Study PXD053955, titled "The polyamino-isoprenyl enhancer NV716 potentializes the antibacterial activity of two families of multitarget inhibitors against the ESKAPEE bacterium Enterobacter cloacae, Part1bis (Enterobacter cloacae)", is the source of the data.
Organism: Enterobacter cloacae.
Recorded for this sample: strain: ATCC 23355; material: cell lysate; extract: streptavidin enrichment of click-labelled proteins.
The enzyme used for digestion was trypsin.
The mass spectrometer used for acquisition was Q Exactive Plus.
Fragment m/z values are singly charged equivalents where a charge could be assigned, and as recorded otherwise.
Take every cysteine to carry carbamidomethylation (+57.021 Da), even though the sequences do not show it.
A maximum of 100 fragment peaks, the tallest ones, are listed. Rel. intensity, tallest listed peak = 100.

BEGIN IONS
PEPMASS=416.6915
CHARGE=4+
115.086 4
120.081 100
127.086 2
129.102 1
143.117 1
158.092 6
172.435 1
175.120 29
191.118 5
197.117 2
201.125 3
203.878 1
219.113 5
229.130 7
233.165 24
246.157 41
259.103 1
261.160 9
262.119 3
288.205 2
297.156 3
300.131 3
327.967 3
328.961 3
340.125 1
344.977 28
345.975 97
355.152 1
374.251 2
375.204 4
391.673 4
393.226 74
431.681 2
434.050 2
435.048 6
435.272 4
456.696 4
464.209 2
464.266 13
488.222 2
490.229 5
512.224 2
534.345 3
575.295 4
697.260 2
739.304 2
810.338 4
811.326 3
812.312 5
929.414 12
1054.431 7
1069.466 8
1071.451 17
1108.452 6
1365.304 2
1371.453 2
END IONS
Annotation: 120.081 = imm F | 158.092 = y1-NH3 | 175.120 = y1 | 191.118 = int. AF-CO | 197.117 = y3^2 | 219.113 = int. AF | 229.130 = y2-NH3 | 233.165 = a2 | 246.157 = y2 | 261.160 = b2 | 262.119 = int. FN | 297.156 = y5^2 | 375.204 = b3 | 393.226 = y3 | 464.266 = y4 | 575.295 = y5-H2O | 739.304 = b6 | 810.338 = b7 | 1054.431 = b9-NH3 | 1071.451 = b9
Best match: FLNDPQAFNEAFAR with an aluminium ion in place of three protons (+23.958 Da) (unlocalised) 90%
Precursor neutral mass: 1662.737 Da